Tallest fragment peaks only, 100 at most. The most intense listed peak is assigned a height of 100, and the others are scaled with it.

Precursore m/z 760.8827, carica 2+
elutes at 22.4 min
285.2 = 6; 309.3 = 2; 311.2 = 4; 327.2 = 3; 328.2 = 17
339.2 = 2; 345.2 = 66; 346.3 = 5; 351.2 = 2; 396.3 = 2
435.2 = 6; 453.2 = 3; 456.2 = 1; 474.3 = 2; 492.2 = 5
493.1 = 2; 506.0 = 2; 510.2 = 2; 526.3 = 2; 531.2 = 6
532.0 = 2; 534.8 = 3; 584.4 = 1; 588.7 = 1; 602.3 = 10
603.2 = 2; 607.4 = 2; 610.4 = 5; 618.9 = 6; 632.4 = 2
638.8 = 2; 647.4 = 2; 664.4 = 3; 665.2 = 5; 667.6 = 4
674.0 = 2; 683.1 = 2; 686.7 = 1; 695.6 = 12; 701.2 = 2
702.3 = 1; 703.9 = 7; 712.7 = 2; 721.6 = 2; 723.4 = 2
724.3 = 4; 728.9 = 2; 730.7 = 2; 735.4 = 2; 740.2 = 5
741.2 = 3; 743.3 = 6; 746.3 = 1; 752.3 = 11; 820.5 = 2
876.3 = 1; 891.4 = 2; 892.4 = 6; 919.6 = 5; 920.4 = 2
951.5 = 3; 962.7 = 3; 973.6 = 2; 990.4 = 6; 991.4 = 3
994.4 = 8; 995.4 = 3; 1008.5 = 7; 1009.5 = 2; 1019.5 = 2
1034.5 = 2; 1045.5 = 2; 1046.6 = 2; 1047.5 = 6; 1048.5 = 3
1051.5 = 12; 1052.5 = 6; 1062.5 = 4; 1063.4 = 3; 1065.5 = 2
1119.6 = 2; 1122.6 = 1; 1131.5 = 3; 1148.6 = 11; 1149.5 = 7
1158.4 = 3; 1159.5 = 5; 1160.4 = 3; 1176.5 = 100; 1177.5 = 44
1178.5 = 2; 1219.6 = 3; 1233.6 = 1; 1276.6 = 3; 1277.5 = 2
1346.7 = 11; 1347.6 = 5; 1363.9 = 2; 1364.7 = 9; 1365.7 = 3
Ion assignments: 285.2 [b(4)+], 327.2 [y(3)-H2O+], 328.2 [y(3)-NH3+], 345.2 [y(3)+], 435.2 [b(6)-H2O+], 453.2 [b(6)+], 474.3 [y(4)+], 492.2 [b(7)-H2O+], 493.1 [b(7)-H2O+ 13C], 531.2 [y(5)+], 532.0 [y(5)+ 13C], 534.8 [y(11)++], 602.3 [y(6)+], 603.2 [y(6)+ 13C], 891.4 [a(11)+], 919.6 [b(11)+], 920.4 [b(11)+ 13C], 990.4 [b(12)+], 991.4 [b(12)+ 13C], 994.4 [y(10)-NH3+], 995.4 [y(10)-NH3+ 13C], 1047.5 [b(13)+], 1048.5 [b(13)+ 13C], 1051.5 [y(11)-NH3+], 1052.5 [y(11)-NH3+ 13C], 1148.6 [a(14)+], 1159.5 [b(14)-NH3+], 1160.4 [b(14)-NH3+ 13C], 1176.5 [b(14)+], 1177.5 [b(14)+ 13C], 1219.6 [y(13)-NH3+], 1276.6 [y(14)-NH3+], 1277.5 [y(14)-NH3+ 13C], 1346.7 [b(16)+], 1347.6 [b(16)+ 13C]
Shortlist:
#1 GGP[Oxidation]GPAGPRGVAGEP[Oxidation]GR, 0.65

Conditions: The sample analysed here came from Mus musculus. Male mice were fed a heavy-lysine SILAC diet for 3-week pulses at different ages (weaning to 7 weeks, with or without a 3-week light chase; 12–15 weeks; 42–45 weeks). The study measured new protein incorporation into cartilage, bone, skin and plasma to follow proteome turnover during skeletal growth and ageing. Sample details: treatment: pulsed SILAC heavy lysine diet. Cleavage enzyme: trypsin. Precursor fragmentation: CID. The fragment scans are low resolution (about ±0.5 m/z).